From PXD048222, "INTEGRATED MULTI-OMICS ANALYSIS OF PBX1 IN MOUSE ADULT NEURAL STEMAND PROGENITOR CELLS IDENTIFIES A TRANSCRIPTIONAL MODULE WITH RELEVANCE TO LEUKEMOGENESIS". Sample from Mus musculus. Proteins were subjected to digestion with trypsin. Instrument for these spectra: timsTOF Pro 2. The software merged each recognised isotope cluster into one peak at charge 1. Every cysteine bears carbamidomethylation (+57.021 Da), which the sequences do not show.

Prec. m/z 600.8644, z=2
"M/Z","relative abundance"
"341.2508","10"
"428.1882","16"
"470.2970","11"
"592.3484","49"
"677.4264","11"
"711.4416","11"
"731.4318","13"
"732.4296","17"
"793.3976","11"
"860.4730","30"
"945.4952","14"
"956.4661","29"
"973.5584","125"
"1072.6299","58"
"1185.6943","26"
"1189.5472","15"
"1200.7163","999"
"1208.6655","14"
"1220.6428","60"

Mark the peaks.
731.43 (y(6)), 860.47 (y(7) +E), 973.56 (y(8) +L), 1072.63 (y(9) +V), 470.30 (b(4)), 711.44 (b(6) +LQ), 592.35 (p-NH3++), 1200.72 (p)

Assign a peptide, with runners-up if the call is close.
- KVLELQTELK (confidence 0.99)

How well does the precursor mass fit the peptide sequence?
Expected m/z 600.8635; deviation +1.4 ppm.